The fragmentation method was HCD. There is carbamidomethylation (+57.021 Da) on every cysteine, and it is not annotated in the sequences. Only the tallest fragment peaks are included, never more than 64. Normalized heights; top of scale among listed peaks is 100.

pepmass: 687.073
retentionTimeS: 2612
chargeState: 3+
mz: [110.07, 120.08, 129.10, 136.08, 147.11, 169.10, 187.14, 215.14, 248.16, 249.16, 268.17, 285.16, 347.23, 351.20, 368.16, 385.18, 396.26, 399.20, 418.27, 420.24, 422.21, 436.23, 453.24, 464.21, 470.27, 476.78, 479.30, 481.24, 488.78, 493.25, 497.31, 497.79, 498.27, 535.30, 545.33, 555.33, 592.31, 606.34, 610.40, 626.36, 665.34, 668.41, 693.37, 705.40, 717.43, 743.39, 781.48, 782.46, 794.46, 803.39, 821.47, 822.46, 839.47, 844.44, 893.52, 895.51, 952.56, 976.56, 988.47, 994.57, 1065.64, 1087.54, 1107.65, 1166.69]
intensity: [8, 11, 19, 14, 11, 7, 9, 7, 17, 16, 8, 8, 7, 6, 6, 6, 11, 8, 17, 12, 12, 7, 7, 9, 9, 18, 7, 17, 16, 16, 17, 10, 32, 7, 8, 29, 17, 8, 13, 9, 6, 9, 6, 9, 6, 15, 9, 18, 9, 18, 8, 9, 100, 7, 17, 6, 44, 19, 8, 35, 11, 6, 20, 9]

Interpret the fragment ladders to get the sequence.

Precursor (3+) at m/z 687.073: neutral mass 2058.197 Da.

In the y series, reading runs from the C-terminus and begins at water plus a proton (19.018):
y1 147.11: +128.09 = K
y2 248.16: +101.05 = T
y3 347.23: +99.07 = V
y4 418.27: +71.04 = A
y5 555.33: +137.06 = H
y6 668.41: +113.08 = L/I
y7 782.46: +114.05 = N
y8 839.47: +57.01 = G
y9 952.56: +113.09 = L/I
y10 1065.64: +113.08 = L/I
y11 1166.69: +101.05 = T
Taking the last y ion from MH+ leaves 892.51 = an open gap

b-ion series, N-terminus onward, starting at 1.007 (a proton):
b? 285.16: +284.15 = a gap consistent with Q + R
b? 399.20: +114.04 = N
b? 498.27: +99.07 = V
b? 626.36: +128.09 = K
b? 794.46: +168.10 = a gap consistent with A + P
b? 893.52: +99.06 = V
b? 994.57: +101.05 = T
b? 1107.65: +113.08 = L/I

Sequence with mass gaps: [gap 284.15]NVK[gap 168.10]VTLLGNLHAVTK. L stands for leucine or isoleucine, which have the same mass.

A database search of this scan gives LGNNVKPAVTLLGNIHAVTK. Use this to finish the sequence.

LGN weighs 284.148, for the gap of 284.15.
PA weighs 168.090, for the gap of 168.10.
Its calculated mass is 2058.195 Da, and the precursor gives 2058.197.

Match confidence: almost certain, 99%
Fragment matches:
- 110.07: immonium H
- 129.10: y1-H2O
- 147.11: y1
- 169.10: PA internal
- 187.14: TL-CO internal
- 215.14: TL internal
- 248.16: y2
- 268.17: PAV internal
- 285.16: b3
- 347.23: y3
- 385.18: GNNV internal
- 396.26: VKPA internal
- 399.20: b4
- 418.27: y4
- 420.24: y8^2+
- 470.27: a5
- 476.78: y9^2+
- 481.24: b5-NH3
- 488.78: b10-H2O^2+
- 497.79: b10^2+
- 498.27: b5
- 545.33: b11-H2O^2+
- 555.33: y5
- 626.36: b6
- 668.41: y6
- 705.40: b7-H2O
- 717.43: y14^2+
- 781.48: y15^2+
- 782.46: y7
- 794.46: b8
- 821.47: b16^2+
- 839.47: y8
- 893.52: b9
- 952.56: y9
- 976.56: b10-H2O
- 994.57: b10
- 1065.64: y10
- 1107.65: b11
- 1166.69: y11